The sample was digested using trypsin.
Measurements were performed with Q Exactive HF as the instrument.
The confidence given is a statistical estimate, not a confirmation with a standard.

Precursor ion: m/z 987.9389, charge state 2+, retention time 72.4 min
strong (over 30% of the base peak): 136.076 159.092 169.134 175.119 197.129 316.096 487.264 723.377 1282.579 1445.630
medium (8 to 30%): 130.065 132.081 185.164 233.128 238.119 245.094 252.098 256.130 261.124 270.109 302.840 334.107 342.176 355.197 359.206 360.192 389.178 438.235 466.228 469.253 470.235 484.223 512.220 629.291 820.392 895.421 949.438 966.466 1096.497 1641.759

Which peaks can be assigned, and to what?
y4 487.264
internal-PV-CO 169.134
b3-H2O 316.096
imm(W) 159.092
imm(Y) 136.076
y10 1282.579
y1 175.119
internal-PV 197.129
y11 1445.630
b3 334.107
y7 820.392
y4-NH3 470.235
y13 1641.759
internal-PVY 360.192
y3 359.206
y9 1096.497
y8 949.438
b3-CH4SO 270.109
y4-H2O 469.253
y3-NH3 342.176
b5-CH4SO 466.228
b5-H2O 512.220
b6-CH4SO 629.291
internal-M[Oxidation]P 245.094

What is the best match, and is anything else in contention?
{"EGM[Oxidation]PVYWFEAFDQPSR": "near certain"}

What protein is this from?
glucan endo-1,3-beta-D-glucosidase (PROFUN_11813, A0A2P6MRH8, Planoprotostelium fungivorum), residues 260 to 275; the same sequence is also encoded elsewhere (other genes: 1).

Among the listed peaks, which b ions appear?
b3.

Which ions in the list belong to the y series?
y1, y3, y4, y7, y8, y9, y10, y11 and y13.

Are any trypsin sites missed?
No site was missed.